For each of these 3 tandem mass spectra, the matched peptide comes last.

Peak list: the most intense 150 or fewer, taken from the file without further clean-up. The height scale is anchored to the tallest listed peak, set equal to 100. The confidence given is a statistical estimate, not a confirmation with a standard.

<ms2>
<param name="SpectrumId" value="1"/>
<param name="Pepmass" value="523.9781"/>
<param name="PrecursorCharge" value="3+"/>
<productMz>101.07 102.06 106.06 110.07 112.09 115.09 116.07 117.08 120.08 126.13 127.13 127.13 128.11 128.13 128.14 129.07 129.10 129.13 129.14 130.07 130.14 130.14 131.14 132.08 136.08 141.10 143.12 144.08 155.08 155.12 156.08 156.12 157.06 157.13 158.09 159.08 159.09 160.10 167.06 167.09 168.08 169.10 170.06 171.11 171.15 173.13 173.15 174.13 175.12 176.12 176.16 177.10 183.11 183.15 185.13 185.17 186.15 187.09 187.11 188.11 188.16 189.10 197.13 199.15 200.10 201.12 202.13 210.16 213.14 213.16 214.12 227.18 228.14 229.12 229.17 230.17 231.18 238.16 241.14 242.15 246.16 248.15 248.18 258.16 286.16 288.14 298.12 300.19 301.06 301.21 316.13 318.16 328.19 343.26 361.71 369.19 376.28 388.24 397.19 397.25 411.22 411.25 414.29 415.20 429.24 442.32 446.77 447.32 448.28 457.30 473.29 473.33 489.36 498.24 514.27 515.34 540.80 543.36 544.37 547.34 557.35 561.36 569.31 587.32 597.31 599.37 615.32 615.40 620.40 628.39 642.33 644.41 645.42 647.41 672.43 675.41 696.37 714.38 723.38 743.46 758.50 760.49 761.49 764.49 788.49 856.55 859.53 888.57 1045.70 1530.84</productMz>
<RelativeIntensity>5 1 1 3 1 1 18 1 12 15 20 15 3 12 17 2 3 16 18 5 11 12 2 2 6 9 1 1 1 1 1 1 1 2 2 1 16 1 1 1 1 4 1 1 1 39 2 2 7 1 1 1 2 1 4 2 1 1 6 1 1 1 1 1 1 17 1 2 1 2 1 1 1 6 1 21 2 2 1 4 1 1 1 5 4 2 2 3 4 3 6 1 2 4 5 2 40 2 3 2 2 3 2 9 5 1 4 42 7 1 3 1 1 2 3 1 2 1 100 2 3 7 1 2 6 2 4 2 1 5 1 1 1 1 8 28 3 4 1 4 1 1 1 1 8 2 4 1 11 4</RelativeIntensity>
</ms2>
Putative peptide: TVVEWVLAGAPAK(tmt)
Reliability: almost certain
Assignments: 544.37 y3 | 447.32 y2 | 376.28 y1 | 173.13 a2 | 230.17 intact tag | 127.13 reporter ion | 129.14 reporter ion | 201.12 b2 | 128.14 reporter ion | 129.13 reporter ion | 159.09 W immonium | 126.13 reporter ion | 127.13 reporter ion | 128.13 reporter ion | 130.14 reporter ion | 130.14 reporter ion | 415.20 int. VEW | 141.10 int. AP-CO | 672.43 y5 | 316.13 int. EW | 229.12 int. VE | 597.31 b5-H2O | 429.24 b4 | 101.07 int. AG-CO | 258.16 int. WV-CO | 615.32 b5 | 714.38 b6 | 169.10 int. AP | 242.15 int. LAG | 185.13 int. LA | 286.16 int. WV | 743.46 y6 | 696.37 b6-H2O | 300.19 b3 | 514.27 int. VVEW | 397.19 int. VEW-H2O | 411.22 b4-H2O | 131.14 reporter ion | 298.12 int. EW-H2O | 129.07 int. AG | 157.13 int. LA-CO | 174.13 a2 iso1 | 288.14 int. EW-CO | 587.32 a5 | 615.40 y4 | 856.55 y7 | 231.18 intact tag iso1 | 213.16 int. VL | 185.17 int. VL-CO | 328.19 int. VVE | 183.11 b2-H2O | 102.06 E immonium | 202.13 b2 iso1 | 199.15 int. VV | 160.10 W immonium iso1 | 200.10 int. AGA | 171.15 int. VV-CO

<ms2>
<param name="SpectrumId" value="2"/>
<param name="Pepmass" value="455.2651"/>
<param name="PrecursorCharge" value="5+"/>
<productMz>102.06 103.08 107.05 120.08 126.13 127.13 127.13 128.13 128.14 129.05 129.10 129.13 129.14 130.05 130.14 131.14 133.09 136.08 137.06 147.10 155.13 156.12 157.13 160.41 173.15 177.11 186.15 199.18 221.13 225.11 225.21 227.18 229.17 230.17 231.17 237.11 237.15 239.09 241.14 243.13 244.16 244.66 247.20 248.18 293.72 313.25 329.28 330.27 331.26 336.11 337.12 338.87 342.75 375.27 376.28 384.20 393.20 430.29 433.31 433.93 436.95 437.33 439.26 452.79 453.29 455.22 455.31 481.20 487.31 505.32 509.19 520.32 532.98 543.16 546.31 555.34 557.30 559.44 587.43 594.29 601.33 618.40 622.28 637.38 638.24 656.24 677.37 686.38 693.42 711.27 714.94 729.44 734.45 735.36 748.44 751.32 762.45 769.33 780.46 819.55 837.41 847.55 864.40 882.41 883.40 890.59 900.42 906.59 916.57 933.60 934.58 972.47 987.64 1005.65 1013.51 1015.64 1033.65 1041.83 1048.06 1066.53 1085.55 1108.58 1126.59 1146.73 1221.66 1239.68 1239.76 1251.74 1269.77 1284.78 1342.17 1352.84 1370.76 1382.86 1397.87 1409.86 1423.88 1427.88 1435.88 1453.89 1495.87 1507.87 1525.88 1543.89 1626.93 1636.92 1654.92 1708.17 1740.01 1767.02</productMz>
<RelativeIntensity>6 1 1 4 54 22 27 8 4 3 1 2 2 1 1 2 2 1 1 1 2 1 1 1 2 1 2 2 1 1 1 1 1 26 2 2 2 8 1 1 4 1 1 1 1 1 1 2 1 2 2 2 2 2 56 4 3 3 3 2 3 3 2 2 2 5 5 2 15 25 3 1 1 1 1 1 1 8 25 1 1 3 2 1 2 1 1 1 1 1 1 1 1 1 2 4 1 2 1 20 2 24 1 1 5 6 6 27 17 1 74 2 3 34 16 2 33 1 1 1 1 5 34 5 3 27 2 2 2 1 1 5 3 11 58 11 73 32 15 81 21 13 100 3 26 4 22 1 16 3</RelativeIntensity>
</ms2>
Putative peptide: (tmt)-K(tmt)PYSVILLDEIEK(tmt) plus a calcium ion in place of two protons (+37.947 Da), site not determined
Reliability: highly likely
Assignments: 1525.88 b9 | 934.58 b4 | 376.28 y1 | 126.13 reporter ion | 1126.59 y7 | 1005.65 a5 | 1033.65 b5 | 127.13 reporter ion | 906.59 a4 | 1239.68 y8 | 230.17 intact tag | 1626.93 a10 | 505.32 y2 | 587.43 b1 | 847.55 b3 | 1654.92 b10 | 127.13 reporter ion | 819.55 a3 | 916.57 b4-H2O | 1013.51 y6 | 487.31 y2-H2O | 1507.87 b9-H2O | 559.44 a1 | 128.13 reporter ion | 900.42 y5 | 102.06 E immonium | 1108.58 y7-H2O | 883.40 y5-NH3 | 1146.73 b6 | 128.14 reporter ion | 1636.92 b10-H2O | 244.16 y2-H2O++ | 509.19 int. LLD(ca)E | 1221.66 y8-H2O | 618.40 y3 | 1015.64 b5-H2O | 342.75 b2++ | 129.13 reporter ion | 129.14 reporter ion | 231.17 intact tag iso1 | 199.18 int. IL-CO | 131.14 reporter ion | 244.66 y2-H2O++ iso1 | 882.41 y5-H2O | 227.18 int. IL | 136.08 Y immonium | 729.44 y4-H2O | 130.14 reporter ion | 243.13 int. EI

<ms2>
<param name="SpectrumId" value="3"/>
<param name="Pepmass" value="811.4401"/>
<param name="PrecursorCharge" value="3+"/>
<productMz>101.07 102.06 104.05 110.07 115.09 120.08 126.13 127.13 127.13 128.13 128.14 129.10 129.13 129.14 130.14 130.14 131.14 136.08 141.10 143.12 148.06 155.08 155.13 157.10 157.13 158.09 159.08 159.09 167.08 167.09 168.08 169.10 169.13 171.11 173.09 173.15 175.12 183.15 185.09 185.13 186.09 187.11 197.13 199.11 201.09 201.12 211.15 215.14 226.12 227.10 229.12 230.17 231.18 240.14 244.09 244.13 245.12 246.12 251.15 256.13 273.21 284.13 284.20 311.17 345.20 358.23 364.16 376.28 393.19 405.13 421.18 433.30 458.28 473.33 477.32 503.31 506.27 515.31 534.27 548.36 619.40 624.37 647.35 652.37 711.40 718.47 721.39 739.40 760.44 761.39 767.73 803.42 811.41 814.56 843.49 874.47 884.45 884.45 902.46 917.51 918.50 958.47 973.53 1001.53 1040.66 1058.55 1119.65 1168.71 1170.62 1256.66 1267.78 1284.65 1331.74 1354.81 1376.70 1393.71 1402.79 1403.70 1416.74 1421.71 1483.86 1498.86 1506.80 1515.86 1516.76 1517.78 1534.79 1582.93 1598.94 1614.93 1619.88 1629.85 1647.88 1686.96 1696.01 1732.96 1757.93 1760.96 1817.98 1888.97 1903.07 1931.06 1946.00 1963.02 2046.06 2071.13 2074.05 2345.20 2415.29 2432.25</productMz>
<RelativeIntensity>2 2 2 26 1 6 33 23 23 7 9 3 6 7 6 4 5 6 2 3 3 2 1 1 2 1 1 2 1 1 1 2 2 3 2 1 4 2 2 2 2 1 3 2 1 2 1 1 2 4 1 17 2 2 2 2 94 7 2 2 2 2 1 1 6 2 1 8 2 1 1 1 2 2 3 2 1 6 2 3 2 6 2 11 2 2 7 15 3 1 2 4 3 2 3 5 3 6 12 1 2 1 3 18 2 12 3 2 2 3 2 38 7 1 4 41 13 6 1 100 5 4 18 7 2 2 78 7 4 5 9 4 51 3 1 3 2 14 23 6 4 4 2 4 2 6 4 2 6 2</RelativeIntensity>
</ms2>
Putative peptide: (tmt)-DLGHSYVGPEHLLIGLASVPE
Reliability: almost certain
Assignments: 1421.71 b11 | 245.12 y2 | 1534.79 b12 | 1647.88 b13 | 1393.71 a11 | 1284.65 b10 | 126.13 reporter ion | 110.07 H immonium | 127.13 reporter ion | 127.13 reporter ion | 1817.98 b15 | 1001.53 b7 | 1506.80 a12 | 230.17 intact tag | 739.40 b5 | 1760.96 b14 | 1058.55 b8 | 902.46 b6 | 652.37 b4 | 128.14 reporter ion | 1619.88 a13 | 246.12 y2 iso1 | 128.13 reporter ion | 129.14 reporter ion | 721.39 b5-H2O | 1403.70 b11-H2O | 345.20 b1 | 130.14 reporter ion | 624.37 a4 | 2071.13 b18-H2O | 515.31 b3 | 129.13 reporter ion | 136.08 Y immonium | 874.47 a6 | 131.14 reporter ion | 130.14 reporter ion | 1931.06 b16 | 227.10 y2-H2O | 1903.07 a16 | 1629.85 b13-H2O | 1256.66 a10 | 148.06 y1 | 171.11 int. LG | 973.53 a7 | 129.10 int. VG-CO | 884.45 b6-H2O | 197.13 int. VP | 1732.96 a14 | 143.12 int. LG-CO | 102.06 E immonium | 169.10 int. SV-H2O | 231.18 intact tag iso1 | 251.15 int. HL | 284.13 int. GPE | 458.28 b2 | 155.08 int. GP | 169.13 int. VP-CO | 185.13 int. LA | 711.40 a5 | 157.13 int. LA-CO | 364.16 int. PEH | 187.11 int. SV | 284.20 int. LIG | 157.10 int. VG | 421.18 int. GPEH | 159.08 int. AS

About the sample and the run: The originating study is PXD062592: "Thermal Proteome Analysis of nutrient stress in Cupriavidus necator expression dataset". The sample was sourced from Cupriavidus necator H16. Peptides were generated by digestion with trypsin. The instrument in this experiment was Q Exactive. Peaks come from MaxQuant's processed lists, in which most multiply charged fragments are given as 1+.